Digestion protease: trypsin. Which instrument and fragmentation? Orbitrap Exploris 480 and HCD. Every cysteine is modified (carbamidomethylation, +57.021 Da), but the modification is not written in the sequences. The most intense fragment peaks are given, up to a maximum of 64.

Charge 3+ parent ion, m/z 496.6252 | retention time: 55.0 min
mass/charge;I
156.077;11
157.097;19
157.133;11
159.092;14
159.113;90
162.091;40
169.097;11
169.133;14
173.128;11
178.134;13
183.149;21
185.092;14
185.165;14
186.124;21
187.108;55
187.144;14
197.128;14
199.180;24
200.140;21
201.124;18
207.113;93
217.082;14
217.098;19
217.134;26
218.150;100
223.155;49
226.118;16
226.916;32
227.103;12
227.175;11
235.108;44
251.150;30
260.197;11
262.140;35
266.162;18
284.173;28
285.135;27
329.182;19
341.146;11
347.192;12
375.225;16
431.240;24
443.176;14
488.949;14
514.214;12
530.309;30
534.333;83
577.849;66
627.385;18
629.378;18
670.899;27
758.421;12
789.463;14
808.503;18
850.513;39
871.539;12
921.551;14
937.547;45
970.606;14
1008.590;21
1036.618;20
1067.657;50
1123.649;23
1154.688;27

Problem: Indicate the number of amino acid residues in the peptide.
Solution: It contains 14 residues.

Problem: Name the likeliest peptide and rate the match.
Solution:
1. FSVSPVVRVAVEAK: 0.99

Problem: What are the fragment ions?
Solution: y2 at 218.15 | y3 at 347.19 | y8 at 871.54 | y9 at 970.61 | y10 at 1067.66 | y10^2 at 534.33 | y11 at 1154.69 | y11^2 at 577.85 | y12^2 at 627.39 | y13^2 at 670.90 | b2 at 235.11 | y2-18 at 200.14 | y2-17 at 201.12 | y3-18 at 329.18 | b2-18 at 217.10 | a2 at 207.11